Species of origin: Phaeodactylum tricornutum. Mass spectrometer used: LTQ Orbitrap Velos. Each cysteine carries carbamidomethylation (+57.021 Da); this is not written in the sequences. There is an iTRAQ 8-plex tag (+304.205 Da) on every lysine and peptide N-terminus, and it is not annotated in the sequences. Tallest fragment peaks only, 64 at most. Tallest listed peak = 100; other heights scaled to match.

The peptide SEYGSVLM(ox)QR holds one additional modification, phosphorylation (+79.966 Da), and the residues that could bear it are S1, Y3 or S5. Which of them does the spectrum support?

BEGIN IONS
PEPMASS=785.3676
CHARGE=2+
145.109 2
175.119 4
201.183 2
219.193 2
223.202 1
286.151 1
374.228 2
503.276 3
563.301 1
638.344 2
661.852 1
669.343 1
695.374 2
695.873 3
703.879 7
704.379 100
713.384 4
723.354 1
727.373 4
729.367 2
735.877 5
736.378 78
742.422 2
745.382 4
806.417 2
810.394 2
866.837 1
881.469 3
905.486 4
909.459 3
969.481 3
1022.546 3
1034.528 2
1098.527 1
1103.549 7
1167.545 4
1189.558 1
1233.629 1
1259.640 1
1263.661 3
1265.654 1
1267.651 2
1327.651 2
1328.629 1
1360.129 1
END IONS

The evidence from y8 at 969.481 and y9 at 1098.527 fits S1 and not Y3. The site that agrees with y7 at 806.417, y8 at 969.481 and y9 at 1098.527 is S1 and not S5. Site = S1; peptide = S(ph)EYGSVLM(ox)QR.

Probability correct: 99%
Peaks accounted for: 175.119 (y1), 286.151 (y2-NH3), 503.276 (b2-H3PO4), 563.301 (y4), 723.354 (b4-H3PO4), 736.378 (precursor-H3PO4++), 742.422 (y7-CH4SO), 806.417 (y7), 810.394 (b5-H3PO4), 905.486 (y8-CH4SO), 909.459 (b6-H3PO4), 969.481 (y8), 1022.546 (b7-H3PO4), 1034.528 (y9-CH4SO), 1098.527 (y9)